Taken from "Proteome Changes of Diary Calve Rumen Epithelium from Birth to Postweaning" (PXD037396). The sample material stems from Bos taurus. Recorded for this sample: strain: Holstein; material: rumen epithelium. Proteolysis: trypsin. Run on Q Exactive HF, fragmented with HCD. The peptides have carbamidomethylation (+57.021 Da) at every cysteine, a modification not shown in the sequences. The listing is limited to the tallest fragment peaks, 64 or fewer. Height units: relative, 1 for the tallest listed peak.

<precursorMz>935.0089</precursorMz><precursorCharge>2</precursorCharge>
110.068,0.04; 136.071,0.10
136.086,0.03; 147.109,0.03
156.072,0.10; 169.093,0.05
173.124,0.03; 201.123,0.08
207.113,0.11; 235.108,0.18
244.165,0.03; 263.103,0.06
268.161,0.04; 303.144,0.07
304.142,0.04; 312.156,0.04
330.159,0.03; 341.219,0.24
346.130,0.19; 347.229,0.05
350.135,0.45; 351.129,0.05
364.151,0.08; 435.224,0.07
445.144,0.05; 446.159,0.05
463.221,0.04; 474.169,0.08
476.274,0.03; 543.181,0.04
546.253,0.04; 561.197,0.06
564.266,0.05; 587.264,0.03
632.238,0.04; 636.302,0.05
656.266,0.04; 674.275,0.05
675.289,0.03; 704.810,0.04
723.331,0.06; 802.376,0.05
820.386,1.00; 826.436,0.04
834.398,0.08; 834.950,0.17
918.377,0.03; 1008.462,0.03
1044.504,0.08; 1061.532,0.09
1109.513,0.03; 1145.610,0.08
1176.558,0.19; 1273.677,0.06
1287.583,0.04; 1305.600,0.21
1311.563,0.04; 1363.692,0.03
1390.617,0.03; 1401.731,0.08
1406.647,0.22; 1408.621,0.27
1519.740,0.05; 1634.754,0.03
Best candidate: SLPAVQQGSLDEDLIRK
Certainty: 0.90
PTMs: none
Monoisotopic mass: 1868.0003 Da
Mass error: +1.6 ppm
Matched intensity: 8%
Bond coverage: 4 of 16
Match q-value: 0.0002
Source protein: Ubiquitin-like modifier-activating enzyme 1 (UBA1, A3KMV5)
Protein positions: 369-385
Protein's organism: Bos taurus
Observed mass: 1868.003 Da
Residues whose order the peaks leave open: S1-L2, P3-V5, G8-K17
Peak assignments: 834.95 = y15²⁺ | 1401.73 = y12 | 1145.61 = y10 | 201.12 = b2 | 1273.68 = y11 | 826.44 = y15-NH3²⁺
Probably mixed in: YADLTEDQLPSCESLK (2+), giving 235.11 = b2 | 347.23 = y3 | 350.14 = b3 | 463.22 = b4 | 476.27 = y4 | 564.27 = b5 | 636.30 = y5 | 723.33 = y6 | 820.39 = y7 | 1061.53 = y9 | 1176.56 = y10 | 1305.60 = y11 | 1406.65 = y12 | 1634.75 = y14